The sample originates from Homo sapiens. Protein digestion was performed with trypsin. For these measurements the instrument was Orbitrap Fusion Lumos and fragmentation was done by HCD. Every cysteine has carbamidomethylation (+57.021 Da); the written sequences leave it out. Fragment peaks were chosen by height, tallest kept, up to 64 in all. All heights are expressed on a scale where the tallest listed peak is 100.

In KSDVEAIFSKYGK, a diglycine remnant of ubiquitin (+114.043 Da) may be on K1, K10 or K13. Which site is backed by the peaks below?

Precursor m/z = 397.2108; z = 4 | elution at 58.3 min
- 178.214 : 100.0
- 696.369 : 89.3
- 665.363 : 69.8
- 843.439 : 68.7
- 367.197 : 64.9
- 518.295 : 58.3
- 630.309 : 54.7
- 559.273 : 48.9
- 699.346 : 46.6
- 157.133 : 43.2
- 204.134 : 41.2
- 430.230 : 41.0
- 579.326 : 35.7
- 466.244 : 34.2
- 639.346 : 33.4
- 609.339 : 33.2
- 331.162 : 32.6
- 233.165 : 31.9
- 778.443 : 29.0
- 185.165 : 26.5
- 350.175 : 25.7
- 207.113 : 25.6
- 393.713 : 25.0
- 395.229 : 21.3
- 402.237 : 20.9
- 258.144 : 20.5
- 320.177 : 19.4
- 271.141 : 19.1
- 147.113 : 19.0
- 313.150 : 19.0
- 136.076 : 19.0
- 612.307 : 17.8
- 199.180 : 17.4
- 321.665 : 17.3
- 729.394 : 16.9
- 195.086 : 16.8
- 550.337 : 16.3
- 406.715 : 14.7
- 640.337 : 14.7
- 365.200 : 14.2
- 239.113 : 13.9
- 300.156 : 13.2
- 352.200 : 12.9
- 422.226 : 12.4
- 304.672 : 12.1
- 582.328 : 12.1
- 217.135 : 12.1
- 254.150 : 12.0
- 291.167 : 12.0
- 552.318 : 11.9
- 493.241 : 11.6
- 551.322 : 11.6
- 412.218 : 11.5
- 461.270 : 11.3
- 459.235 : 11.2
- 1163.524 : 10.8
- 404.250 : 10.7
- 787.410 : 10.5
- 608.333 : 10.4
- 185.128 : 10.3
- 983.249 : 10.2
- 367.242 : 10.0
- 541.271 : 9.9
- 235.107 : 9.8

The peptide is KSDVEAIFSK[+114.0429]YGK, with the modification on K10. The ion evidence from y1 at 147.113, y2 at 204.134 and y3 at 367.197 matches a modified K10 and not a modification on K13. Agreement with b6 at 630.309, y5 at 696.369 and y6 at 843.439 is found for K10 but not for K1.

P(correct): 0.99
Peak annotations: 696.369 (y5), 843.439 (y6), 367.197 (y3), 630.309 (b6), 559.273 (b5), 204.134 (y2), 430.230 (b4), 609.339 (y4), 331.162 (b3), 350.175 (y3-NH3), 402.237 (a4), 147.113 (y1), 313.150 (b3-H2O), 136.076 (immonium Y), 612.307 (b6-H2O), 300.156 (int(VEA)), 422.226 (y6++), 493.241 (int(SK[+114.0429]Y)), 412.218 (b4-H2O)